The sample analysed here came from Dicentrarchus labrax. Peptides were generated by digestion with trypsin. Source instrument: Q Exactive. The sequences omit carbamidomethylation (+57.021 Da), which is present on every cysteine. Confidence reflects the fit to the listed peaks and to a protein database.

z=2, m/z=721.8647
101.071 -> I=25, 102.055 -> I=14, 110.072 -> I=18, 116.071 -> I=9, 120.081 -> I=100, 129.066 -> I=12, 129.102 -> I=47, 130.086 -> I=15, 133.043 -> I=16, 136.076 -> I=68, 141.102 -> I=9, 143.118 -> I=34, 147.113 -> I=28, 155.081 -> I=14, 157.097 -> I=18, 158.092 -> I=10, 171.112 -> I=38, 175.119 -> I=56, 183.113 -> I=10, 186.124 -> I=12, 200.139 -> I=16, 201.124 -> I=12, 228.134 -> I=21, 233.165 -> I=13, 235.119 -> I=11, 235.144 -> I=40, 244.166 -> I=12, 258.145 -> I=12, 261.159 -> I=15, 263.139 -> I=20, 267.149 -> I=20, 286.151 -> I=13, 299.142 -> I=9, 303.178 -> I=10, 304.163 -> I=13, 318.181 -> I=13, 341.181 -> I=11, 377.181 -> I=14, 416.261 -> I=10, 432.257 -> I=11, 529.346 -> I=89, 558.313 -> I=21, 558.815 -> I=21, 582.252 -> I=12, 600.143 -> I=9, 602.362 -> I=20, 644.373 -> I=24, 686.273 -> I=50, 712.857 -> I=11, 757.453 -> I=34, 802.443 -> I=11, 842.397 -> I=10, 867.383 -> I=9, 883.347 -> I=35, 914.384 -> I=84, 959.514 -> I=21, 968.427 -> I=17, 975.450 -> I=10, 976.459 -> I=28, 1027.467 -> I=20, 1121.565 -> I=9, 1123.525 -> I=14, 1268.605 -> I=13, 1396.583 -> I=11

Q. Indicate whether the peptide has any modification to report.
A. Yes, as follows: cyclisation to pyroglutamate on the N-terminus.

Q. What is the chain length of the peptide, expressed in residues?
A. A total of 12 residues.

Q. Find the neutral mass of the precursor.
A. By the relation M = (m/z − 1.00728) × 2, M is 1441.715 Da.

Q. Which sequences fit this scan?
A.
- [Gln->pyro-Glu]-QTDRSDIDILQR [very high, 99%]

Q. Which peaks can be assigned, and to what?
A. 175.119 (y1+), 303.178 (y2+), 416.261 (y3+), 529.346 (y4+), 644.373 (y5+), 757.453 (y6+), 959.514 (y8+), 558.313 (y9++), 686.273 (b6+), 914.384 (b8+), 1027.467 (b9+), 1268.605 (b11+), 158.092 (y1-NH3+), 286.151 (y2-NH3+), 1123.525 (b10-NH3+), 712.857 (prec-H2O++), 101.071 (imm(Q)), 558.815 (y9++ M+1)

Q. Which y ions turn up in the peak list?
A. y1, y2, y3, y4, y5, y6, y8 and y9.

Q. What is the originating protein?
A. Peroxisomal sarcosine oxidase (pipox, A0A8C4E2U3), residues 287 to 298.